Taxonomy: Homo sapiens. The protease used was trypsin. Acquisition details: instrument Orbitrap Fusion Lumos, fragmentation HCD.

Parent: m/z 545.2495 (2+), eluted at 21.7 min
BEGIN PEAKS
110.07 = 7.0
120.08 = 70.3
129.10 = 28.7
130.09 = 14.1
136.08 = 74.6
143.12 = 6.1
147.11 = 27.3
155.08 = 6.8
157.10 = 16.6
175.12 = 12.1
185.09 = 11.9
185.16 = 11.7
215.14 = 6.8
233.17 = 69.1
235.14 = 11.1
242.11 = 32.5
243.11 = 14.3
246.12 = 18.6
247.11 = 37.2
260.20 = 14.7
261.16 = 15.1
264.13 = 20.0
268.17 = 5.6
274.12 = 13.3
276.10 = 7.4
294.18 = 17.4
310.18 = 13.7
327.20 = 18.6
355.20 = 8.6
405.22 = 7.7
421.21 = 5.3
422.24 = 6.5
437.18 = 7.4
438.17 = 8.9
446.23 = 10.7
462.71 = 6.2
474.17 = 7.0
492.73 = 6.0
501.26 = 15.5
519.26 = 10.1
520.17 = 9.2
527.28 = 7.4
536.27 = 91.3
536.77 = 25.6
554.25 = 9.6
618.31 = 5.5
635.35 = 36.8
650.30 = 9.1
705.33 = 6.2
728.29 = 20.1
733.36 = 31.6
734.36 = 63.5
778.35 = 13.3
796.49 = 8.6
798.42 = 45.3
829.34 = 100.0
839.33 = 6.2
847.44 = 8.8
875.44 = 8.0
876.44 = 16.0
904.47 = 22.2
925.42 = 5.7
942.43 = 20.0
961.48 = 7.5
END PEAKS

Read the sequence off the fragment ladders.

Precursor (2+) at m/z 545.2495: neutral mass 1088.484 Da.

y series, reading in from the C-terminus, initial value water plus a proton (19.018):
y1 147.11: +128.09 = K
y2 310.18: +163.07 = Y
y4 554.25: +244.07 = perhaps D + E, or M(+15.99) + P (order unknown)
y(n) 728.29: +174.04 = a gap, not read here
y(n) 829.34: +101.05 = T
y(n) 942.43: +113.09 = L/I
From: last y ion; to: whole peptide (MH+); difference: 147.06 = F

These steps get as far as FLT<174.04><244.07>YK, leaving the gaps open. L stands for leucine or isoleucine, which have the same mass.

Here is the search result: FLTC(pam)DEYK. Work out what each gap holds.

174.04: C(pam), 174.046 by calculation
244.07: DE, 244.070 by calculation
Its calculated mass is 1088.485 Da, and the precursor gives 1088.484.

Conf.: 0.90
Ion assignments: 120.08 immonium F; 129.10 y1-H2O; 130.09 y1-NH3; 136.08 immonium Y; 147.11 y1; 233.17 a2; 261.16 b2; 310.18 y2; 421.21 y3-H2O; 462.71 y7-H2O++; 520.17 int TC(pam)DE; 554.25 y4; 728.29 y5; 829.34 y6; 942.43 y7